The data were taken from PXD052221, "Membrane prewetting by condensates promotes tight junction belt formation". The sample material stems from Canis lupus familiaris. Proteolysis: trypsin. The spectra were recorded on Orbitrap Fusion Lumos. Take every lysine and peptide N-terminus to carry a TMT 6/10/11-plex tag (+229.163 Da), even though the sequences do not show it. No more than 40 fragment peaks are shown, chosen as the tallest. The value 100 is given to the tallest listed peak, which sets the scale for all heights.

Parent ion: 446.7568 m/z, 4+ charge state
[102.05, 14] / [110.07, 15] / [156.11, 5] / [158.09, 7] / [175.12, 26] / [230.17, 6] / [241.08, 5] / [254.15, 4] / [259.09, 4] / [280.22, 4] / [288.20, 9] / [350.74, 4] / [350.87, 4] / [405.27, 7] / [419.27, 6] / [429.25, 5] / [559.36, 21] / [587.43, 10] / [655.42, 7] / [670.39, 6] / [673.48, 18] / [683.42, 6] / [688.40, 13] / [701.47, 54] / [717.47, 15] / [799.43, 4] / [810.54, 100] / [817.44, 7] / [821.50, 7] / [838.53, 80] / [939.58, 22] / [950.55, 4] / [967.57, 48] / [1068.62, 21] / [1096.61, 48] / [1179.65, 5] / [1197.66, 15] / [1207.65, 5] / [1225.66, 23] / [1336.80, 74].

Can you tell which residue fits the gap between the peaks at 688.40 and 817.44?
A residue mass of 129.04, that of glutamate (E), matches the observed gap of 129.04.

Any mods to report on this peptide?
No, none to report.

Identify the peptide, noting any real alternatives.
KNHEEEISALR (prob. 0.99)

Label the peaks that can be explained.
* 102.05 = imm(E)
* 110.07 = imm(H)
* 158.09 = y1-17
* 175.12 = y1
* 230.17 = whole tag
* 241.08 = EE-18 internal
* 259.09 = EE internal
* 288.20 = y2
* 429.25 = y4-17
* 559.36 = y5
* 587.43 = b1
* 670.39 = y6-18
* 673.48 = a2
* 688.40 = y6
* 701.47 = b2
* 799.43 = y7-18
* 810.54 = a3
* 817.44 = y7
* 821.50 = b3-17
* 838.53 = b3
* 939.58 = a4
* 950.55 = b4-17
* 967.57 = b4
* 1068.62 = a5
* 1096.61 = b5
* 1197.66 = a6
* 1207.65 = b6-18
* 1225.66 = b6

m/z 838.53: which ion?
That's b3 at m/z 838.53, in other words the first 3 residues (KNH), charge 1+.

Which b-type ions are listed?
b1, b2, b3, b4, b5 and b6.

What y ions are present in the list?
y1, y2, y5, y6 and y7.